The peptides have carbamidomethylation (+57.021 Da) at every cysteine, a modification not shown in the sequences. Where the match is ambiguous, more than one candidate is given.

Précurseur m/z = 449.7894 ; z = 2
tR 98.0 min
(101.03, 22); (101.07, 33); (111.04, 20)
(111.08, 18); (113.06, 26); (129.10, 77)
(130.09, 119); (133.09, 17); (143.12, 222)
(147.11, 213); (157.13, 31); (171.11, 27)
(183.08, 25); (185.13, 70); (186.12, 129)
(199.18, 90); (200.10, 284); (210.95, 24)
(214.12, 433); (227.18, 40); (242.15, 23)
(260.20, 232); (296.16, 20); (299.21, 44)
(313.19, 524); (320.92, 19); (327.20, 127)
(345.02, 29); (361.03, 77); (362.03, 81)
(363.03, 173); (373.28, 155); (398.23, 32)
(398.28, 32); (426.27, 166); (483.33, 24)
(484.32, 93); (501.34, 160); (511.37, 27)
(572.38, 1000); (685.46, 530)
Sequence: [+43.0058]-GLIAQILK
Match probability: 85%
Lower-ranked matches: none found
Mods: carbamylation on the N-terminus
Formula: C41H75N11O11
Calculated mass: 897.5648 Da
Precursor error: -0.6 ppm
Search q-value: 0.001
Taxon: Clostridioides difficile
Observed mass: 897.564 Da
Explained peaks:
572.38	y5
685.46	y6
313.19	int. IAQ
214.12	b2
200.10	int. AQ
260.20	y2
147.11	y1
426.27	int. LIAQ
501.34	y4
373.28	y3
186.12	a2
327.20	b3
130.09	y1-NH3
484.32	y4-NH3
199.18	int. LI-CO
129.10	y1-H2O
185.13	int. IA
299.21	a3
227.18	int. LI
101.07	immonium Q
157.13	int. IA-CO
483.33	y4-H2O
242.15	int. QI
101.03	b1

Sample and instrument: organism=Clostridioides difficile 630. Sample details: strain: 630; material: spores; extract: total spore proteins, urea 8 M. The proteins underwent trypsin digestion. The fragmentation method was HCD, and the measurements were made on Q Exactive HF.